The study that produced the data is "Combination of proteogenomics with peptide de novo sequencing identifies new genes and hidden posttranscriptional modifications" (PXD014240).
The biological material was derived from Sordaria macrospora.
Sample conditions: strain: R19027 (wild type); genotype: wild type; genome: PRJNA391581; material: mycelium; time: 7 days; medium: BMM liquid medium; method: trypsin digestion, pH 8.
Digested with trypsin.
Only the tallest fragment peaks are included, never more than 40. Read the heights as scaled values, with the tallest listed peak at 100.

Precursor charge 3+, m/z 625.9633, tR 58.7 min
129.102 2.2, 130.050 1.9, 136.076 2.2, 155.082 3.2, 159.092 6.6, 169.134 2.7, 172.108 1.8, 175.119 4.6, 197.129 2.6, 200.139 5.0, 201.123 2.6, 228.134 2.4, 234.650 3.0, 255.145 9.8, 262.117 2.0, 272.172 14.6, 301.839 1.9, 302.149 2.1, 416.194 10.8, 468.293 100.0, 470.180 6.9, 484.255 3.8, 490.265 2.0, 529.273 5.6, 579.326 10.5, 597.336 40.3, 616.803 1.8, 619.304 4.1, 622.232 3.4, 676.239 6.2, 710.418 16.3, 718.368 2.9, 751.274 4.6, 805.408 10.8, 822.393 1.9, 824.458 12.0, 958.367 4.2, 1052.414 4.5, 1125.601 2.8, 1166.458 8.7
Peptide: LSC(+305.07)AAPGFNIEPVPR
Assignment confidence: probable, 85%
Alternative assignments: none of these (unlikely, 15%)
Elemental formula: C80H126N22O26S2
Calculated mass: 1874.8655 Da
Precursor mass error: +1.4 ppm
Backbone bonds with an ion: 8 of 14
Organism: Sordaria macrospora
Neutral mass: 1874.868 Da
Residues whose order the peaks leave open: L1-S2, C3-A5, P6-F8, P12-V13
Annotation: 468.29 (y4), 597.34 (y5), 710.42 (y6), 272.17 (y2), 824.46 (y7), 416.19 (internal PGFN), 579.33 (y5-18), 255.15 (y2-17), 1166.46 (b9), 529.27 (internal PGFNI), 200.14 (internal NI-28), 751.27 (b5), 175.12 (y1), 1052.41 (b8), 155.08 (internal PG), 234.65 (y4^2), 1125.60 (y10), 169.13 (internal PV-28), 201.12 (b2), 197.13 (internal PV), 228.13 (internal NI), 302.15 (internal PGF), 262.12 (internal FN)